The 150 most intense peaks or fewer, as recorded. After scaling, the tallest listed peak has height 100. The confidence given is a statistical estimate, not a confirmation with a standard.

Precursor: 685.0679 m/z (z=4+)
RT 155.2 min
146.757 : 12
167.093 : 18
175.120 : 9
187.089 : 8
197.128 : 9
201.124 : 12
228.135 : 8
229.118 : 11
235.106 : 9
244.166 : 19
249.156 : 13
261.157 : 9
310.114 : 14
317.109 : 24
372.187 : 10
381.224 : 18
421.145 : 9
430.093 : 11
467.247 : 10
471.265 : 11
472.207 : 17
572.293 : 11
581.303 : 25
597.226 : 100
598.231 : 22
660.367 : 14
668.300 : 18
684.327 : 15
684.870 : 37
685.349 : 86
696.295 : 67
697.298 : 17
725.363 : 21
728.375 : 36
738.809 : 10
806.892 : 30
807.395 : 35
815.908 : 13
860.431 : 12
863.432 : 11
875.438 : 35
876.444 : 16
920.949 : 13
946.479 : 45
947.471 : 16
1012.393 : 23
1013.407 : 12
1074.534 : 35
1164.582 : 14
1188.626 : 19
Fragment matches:
244.166,y2 +PK
381.224,y3 +H
581.303,y5 +AE
728.375,y6 +F
875.438,y7 +F
946.479,y8 +A
1074.534,y9 +Q
725.363,y12^2+ +DFL
806.892,y13^2+ +Y
863.432,y14^2+ +L
920.949,y15^2+ +D
310.114,b2 +H[+57.0215]D
597.226,b5 +ETG
696.295,b6 +V
1012.393,b9 +SND
421.145,b3-H2O
167.093,a1
668.300,a6
201.124,int(DL-CO)
229.118,int(DL)
261.157,int(FL)
317.109,int(SND)
598.231,b5 isotope
697.298,b6 isotope
807.395,y13^2+ isotope
876.444,y7 isotope
Peptide call: H[+57.0215]DETGVSNDLYDFLQAFFAEHPK (tentative); [+57.0215]-HDETGVSNDLYDFLQAFFAEHPK (speculative); HD[+57.0215]ETGVSNDLYDFLQAFFAEHPK (speculative)
These differ only in where the modification sits.

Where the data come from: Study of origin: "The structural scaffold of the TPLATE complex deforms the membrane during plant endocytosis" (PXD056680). organism=Arabidopsis thaliana. The proteins were cleaved with trypsin.